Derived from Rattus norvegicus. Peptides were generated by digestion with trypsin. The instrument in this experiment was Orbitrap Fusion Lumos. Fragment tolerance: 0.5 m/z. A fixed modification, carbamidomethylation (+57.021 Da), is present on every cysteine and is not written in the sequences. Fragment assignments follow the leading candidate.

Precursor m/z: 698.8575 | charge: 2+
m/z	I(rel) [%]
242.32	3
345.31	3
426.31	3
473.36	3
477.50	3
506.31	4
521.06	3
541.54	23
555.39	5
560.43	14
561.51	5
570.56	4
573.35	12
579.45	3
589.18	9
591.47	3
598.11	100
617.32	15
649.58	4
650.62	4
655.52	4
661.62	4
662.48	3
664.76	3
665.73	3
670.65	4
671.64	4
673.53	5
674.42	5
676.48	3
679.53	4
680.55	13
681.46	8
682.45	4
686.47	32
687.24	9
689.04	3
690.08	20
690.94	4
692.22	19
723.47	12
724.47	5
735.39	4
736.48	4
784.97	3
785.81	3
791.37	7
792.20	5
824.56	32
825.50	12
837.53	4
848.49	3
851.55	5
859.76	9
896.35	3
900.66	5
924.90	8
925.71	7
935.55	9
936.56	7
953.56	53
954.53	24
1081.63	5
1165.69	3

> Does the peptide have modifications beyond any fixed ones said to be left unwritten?
No reportable modification.

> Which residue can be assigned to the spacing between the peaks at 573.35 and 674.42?
The gap is 101.07, which matches threonine (T), residue mass 101.05.

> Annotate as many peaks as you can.
y3+ +LGR 345.31; y4+ +Q 473.36; y5+ +S 560.43; y6+ +Y 723.47; y7+ +T 824.56; y8+ +E 953.56; y9+ +K 1081.63; y9++ 541.54; y10++ +L 598.11; y11++ +D 655.52; b5+ 573.35; b6+ +T 674.42; b7+ +Y 837.53; b10+ +SQL 1165.69; y8-H2O+ 935.55; y10-H2O++ 589.18; b4-H2O+ 426.31; b5-H2O+ 555.39; prec-H2O++ 690.08; y5+ isotope 561.51; y6+ isotope 724.47; y7+ isotope 825.50; y8+ isotope 954.53

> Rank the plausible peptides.
SDLKETYSQLGR
Confidence in the match: very high

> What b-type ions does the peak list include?
b5, b6, b7 and b10.

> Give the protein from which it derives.
Myosin light chain 7 (Myl7, F1M7K3), residues 55 to 66.

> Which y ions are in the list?
y3, y4, y5, y6, y7, y8, y9, y10 and y11.